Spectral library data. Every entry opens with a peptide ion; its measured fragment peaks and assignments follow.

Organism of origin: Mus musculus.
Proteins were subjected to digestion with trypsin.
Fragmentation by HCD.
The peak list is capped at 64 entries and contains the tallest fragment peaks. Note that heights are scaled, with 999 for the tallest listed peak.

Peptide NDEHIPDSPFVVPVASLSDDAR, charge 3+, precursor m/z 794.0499
104.053 / 40; 110.071 / 110 (imm H); 114.499 / 42; 115.087 / 53; 120.081 / 109 (imm F);
129.102 / 39; 166.061 / 72; 166.086 / 48; 169.133 / 327 (int. VP-28); 175.118 / 84 (y1);
185.164 / 62; 197.128 / 203 (int. VP); 213.159 / 64; 217.133 / 48 (int. PF-28); 221.128 / 44;
223.155 / 46 (int. HI-28); 234.123 / 58; 243.108 / 49; 244.165 / 36; 245.127 / 50 (int. PF);
246.155 / 330 (y2); 249.123 / 36; 251.149 / 257 (int. HI); 267.133 / 51; 268.165 / 106 (int. PVA);
300.118 / 39 (int. PDS); 341.217 / 216; 361.182 / 95 (y3); 364.233 / 220; 494.212 / 65 (b9-18^2+);
496.177 / 218 (b4); 503.216 / 199 (b9^2+); 514.758 / 129; 515.761 / 201 (y10^2+); 535.297 / 43;
556.274 / 42; 562.752 / 77; 563.242 / 134 (y5); 576.749 / 102 (b10^2+); 581.265 / 49 (a5);
609.261 / 387 (b5); 626.284 / 50 (b11^2+); 643.309 / 44 (int. PDSPFV); 650.419 / 47; 676.323 / 80 (y6);
763.356 / 194 (y7); 763.505 / 44; 786.370 / 51; 820.432 / 40; 834.393 / 323 (y8);
861.941 / 47; 862.443 / 65; 890.360 / 71 (b8-18); 908.369 / 94 (b8); 933.460 / 121 (y9);
1012.504 / 55 (y10-18); 1030.513 / 999 (y10); 1094.642 / 125; 1129.581 / 63 (y11); 1152.492 / 200 (b10);
1225.687 / 75; 1251.565 / 78 (b11); 1338.769 / 57; 1350.629 / 45 (b12)
Assignment confidence: 0.99

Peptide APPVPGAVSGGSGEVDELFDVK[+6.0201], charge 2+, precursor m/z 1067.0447
110.071 / 121; 120.081 / 240 (imm F); 129.102 / 141; 135.122 / 189 (y1-18); 136.076 / 154;
141.102 / 607 (a2); 147.112 / 79; 153.133 / 138 (y1); 155.081 / 118 (int. PG); 169.097 / 794 (b2);
169.133 / 199 (int. PV-28); 173.128 / 95; 175.119 / 309; 183.112 / 78; 183.149 / 89;
195.113 / 103 (int. PP); 197.128 / 133 (int. PV); 201.123 / 141; 226.082 / 71; 226.118 / 311 (int. PGA);
228.134 / 98 (int. GAV); 231.097 / 69; 242.113 / 74; 244.092 / 97; 251.121 / 133;
252.201 / 303 (y2); 266.149 / 999 (b3); 266.185 / 96; 268.165 / 79; 279.116 / 120;
294.181 / 402 (int. PPV); 297.191 / 159; 325.186 / 187 (int. VPGA); 337.223 / 601 (a4); 341.217 / 76;
365.218 / 616 (b4); 367.227 / 96 (y3); 392.198 / 72; 403.230 / 133; 505.354 / 138;
514.298 / 137 (y4); 570.298 / 86; 589.296 / 102; 627.379 / 73 (y5); 724.392 / 83;
746.928 / 78; 756.426 / 110 (y6); 824.448 / 73; 884.937 / 486 (y18^2+); 914.457 / 547;
968.457 / 78; 1013.454 / 78; 1029.482 / 97; 1031.524 / 339 (y21^2+); 1156.576 / 72 (y10);
1215.556 / 88; 1302.591 / 238; 1357.656 / 119 (y13); 1401.662 / 71; 1444.688 / 267 (y14);
1488.691 / 112 (b17-18); 1493.855 / 68; 1517.679 / 125; 1768.868 / 338 (y18)
Assignment confidence: 0.99